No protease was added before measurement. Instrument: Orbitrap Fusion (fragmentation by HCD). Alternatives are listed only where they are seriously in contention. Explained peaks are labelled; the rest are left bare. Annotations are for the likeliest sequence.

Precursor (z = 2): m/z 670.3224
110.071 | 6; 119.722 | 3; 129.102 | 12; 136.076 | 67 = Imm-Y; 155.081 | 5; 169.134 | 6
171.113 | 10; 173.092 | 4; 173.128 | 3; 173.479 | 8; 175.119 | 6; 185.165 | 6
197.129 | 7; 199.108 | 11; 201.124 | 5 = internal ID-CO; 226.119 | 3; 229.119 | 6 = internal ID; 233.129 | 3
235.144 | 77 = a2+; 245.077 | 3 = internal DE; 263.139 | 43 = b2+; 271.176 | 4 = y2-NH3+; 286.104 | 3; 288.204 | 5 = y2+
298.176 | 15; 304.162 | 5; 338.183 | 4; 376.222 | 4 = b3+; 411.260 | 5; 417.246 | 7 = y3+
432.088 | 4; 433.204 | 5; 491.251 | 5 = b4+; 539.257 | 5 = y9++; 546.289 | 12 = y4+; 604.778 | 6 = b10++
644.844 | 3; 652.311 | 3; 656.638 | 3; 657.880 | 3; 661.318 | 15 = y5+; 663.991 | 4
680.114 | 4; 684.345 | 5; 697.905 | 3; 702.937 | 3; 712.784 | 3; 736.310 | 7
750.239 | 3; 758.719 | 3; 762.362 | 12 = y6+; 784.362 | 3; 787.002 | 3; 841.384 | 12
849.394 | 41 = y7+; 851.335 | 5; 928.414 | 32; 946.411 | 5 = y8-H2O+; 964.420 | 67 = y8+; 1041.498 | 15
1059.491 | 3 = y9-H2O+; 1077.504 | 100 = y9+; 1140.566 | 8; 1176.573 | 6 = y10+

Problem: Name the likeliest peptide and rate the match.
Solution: {"YVIDSTDEERL": "firm"}